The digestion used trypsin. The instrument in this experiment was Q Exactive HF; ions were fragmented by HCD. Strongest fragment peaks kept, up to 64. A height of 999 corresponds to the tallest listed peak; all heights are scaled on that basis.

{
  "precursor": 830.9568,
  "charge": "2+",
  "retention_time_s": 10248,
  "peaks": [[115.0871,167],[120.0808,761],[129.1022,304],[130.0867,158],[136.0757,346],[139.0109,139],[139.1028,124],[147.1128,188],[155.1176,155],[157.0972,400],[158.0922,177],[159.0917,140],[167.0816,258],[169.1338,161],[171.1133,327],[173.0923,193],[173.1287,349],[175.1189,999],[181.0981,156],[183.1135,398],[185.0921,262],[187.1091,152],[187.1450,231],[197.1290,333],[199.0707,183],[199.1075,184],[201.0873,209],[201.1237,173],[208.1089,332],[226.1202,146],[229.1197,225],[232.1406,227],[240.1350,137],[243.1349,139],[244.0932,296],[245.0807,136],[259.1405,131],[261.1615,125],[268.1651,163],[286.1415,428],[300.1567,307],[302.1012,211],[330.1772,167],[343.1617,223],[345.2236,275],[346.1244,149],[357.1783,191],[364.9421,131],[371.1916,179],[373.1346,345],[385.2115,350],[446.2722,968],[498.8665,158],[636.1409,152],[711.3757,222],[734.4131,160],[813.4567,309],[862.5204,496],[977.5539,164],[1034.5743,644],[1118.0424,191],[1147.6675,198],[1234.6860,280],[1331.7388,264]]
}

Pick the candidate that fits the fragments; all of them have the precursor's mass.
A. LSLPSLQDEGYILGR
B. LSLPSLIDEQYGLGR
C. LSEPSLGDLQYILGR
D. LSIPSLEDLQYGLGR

The peptide is LSEPSLGDLQYILGR (C). The number of matched b and y ions is 4 for A, 4 for B, 10 for C and 4 for D.

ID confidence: 99%
Assignments:
136.0757 Imm-Y
158.0922 y1-NH3
173.1287 a2
175.1189 y1
183.1135 b2-H2O
201.1237 b2
232.1406 y2
286.1415 internal LGD
345.2236 y3
357.1783 internal DLQ
862.5204 y7
977.5539 y8
1034.5743 y9
1147.6675 y10
1234.6860 y11
1331.7388 y12